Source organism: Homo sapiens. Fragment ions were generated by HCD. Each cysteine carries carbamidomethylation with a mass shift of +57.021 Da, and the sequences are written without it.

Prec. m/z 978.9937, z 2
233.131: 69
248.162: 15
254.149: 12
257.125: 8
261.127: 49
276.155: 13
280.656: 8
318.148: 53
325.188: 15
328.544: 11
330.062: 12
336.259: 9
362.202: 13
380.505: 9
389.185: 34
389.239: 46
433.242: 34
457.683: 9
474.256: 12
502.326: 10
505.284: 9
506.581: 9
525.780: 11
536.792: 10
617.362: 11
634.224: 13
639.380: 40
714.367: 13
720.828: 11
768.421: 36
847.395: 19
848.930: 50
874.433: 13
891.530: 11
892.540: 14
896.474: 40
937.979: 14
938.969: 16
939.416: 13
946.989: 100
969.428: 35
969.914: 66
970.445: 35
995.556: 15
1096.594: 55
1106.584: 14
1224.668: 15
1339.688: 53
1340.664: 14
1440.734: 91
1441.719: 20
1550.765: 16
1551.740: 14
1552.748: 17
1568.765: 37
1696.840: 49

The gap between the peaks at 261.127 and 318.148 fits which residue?
A gap of 57.021 fits glycine (G), residue mass 57.021.

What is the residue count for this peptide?
It has 17 residues.

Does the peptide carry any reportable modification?
Reportable modification: yes; oxidation on M1.

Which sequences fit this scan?
M(+15.99)IGAQTDQTVQEHLIEK
Chance of being right: 0.99

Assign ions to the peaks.
y2 276.155
y3 389.239
y4 502.326
y5 639.380
y6 768.421
y7 896.474
y8 995.556
y9 1096.594
y10 1224.668
y11 1339.688
y12 1440.734
y15 1696.840
y15^2 848.930
b2 261.127
b3 318.148
b4 389.185
b14 1568.765
y13-H2O 1550.765
b3-CH4SO 254.149
b4-CH4SO 325.188
b14-NH3 1551.740
a2 233.131
precursor-CH4SO^2 946.989
internal GAQ 257.125
b14-NH3 13C 1552.748

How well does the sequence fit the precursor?
From the calculated m/z, 978.9884, an error of +5.4 ppm follows.

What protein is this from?
Exportin-1 (XPO1, O14980), residues 640 to 656.